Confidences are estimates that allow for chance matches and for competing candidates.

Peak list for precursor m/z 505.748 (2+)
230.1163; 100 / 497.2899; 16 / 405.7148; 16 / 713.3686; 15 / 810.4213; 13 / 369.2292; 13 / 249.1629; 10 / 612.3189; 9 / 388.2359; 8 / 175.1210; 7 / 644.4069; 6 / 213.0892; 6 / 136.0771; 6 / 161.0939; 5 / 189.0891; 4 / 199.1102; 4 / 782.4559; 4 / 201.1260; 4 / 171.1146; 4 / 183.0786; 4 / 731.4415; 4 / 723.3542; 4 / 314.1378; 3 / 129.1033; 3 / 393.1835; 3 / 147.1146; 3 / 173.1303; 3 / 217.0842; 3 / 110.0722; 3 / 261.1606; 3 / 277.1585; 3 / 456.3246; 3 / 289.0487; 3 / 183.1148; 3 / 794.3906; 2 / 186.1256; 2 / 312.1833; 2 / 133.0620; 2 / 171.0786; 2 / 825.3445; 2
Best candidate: (ac)-SAPTDQPPR [99%]
PTMs: acetylation on the N-terminus | Chemical formula: C42H67N13O16 | Theoretical neutral mass: 1009.4829 Da | Matched intensity: 31% | Residues the ladder does not order: S1-A2
Labelled peaks:
* 175.1210 = y1
* 369.2292 = y3
* 497.2899 = y4
* 612.3189 = y5
* 713.3686 = y6
* 810.4213 = y7
* 405.7148 = y7²⁺
* 183.0786 = b2-H2O
* 314.1378 = int(PTD)

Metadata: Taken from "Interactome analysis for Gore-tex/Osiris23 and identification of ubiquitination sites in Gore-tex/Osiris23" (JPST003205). Sampled organism(s): Drosophila melanogaster. S2 cells transfected with HA- or Flag-tagged Gox; RIPA lysis; immunoprecipitation with antibody magnetic beads; digestion; nanoLC C18 with LTQ-Orbitrap Velos Pro (CID, experiment 1) or Orbitrap Eclipse with Aurora column (HCD, experiments 2-3), data-dependent. The sample: strain: Schneider 2 (S2) cells; material: cultured cells; medium: Sf-900II serum-free medium. Proteolysis was carried out with trypsin.